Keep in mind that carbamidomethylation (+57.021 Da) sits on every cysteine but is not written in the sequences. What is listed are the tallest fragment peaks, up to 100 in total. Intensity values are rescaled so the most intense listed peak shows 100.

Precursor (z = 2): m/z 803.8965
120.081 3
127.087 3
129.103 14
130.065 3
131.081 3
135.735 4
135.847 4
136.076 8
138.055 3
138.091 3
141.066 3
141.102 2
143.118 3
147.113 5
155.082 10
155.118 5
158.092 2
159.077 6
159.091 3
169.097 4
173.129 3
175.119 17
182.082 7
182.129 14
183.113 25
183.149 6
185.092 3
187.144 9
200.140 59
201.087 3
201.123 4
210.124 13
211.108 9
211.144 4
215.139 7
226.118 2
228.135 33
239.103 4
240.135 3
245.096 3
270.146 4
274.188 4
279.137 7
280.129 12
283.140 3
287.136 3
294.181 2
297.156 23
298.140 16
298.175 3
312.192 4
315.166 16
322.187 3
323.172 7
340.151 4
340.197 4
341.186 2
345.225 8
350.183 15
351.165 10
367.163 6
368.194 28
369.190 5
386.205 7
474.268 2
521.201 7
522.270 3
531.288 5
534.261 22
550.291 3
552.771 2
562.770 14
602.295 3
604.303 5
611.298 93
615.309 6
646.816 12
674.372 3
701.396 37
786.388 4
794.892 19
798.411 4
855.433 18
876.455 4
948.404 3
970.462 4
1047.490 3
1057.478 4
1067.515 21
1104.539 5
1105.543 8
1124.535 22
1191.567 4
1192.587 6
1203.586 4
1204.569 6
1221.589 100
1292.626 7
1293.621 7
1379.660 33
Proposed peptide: QVSAPGPDGD[Dehydrated]GLGEAVR 90%
Mods: dehydration on D10 | Intensity explained: 72% | From protein: Endocuticle structural glycoprotein Abd-3 (Abd-3, A0A222NTA2) | Position in protein: 51-67 | Order not shown by the fragments: Q1-V2, G11-L12
Peak identities:
  1221.589 y13
  611.298 y13++
  200.140 a2
  701.396 y7
  228.135 b2
  1379.660 y15
  368.194 b4-H2O
  297.156 b3-H2O
  534.261 y11++
  1124.535 y12
  1067.515 y11
  794.892 precursor-H2O++
  855.433 y9
  175.119 y1
  315.166 b3
  298.140 b3-NH3
  562.770 y12++
  210.124 b2-H2O
  646.816 y14++
  155.082 PG internal
  211.108 b2-NH3
  345.225 y3
  1293.621 y14 isotope
  386.205 b4
  1292.626 y14
  323.172 APGP internal
  521.201 PGPDGD[Dehydrated] internal
  159.077 SA internal
  367.163 PGPD internal
  1204.569 y13-NH3
  531.288 y5
  169.097 AP internal
  798.411 y8
  970.462 y10
  1203.586 y13-H2O
  274.188 y2
  602.295 y13-H2O++
  127.087 PG-CO internal
  141.066 SA-H2O internal
  131.081 SA-CO internal
  522.270 b6-H2O
  201.087 EA internal
  226.118 APG internal
  158.092 y1-NH3
  474.268 y4
  141.102 AP-CO internal

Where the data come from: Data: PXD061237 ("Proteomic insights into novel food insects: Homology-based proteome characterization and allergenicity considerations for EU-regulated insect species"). The sample: material: dried whole insect powder. Digestion: trypsin. MS/MS acquired on Q Exactive HF.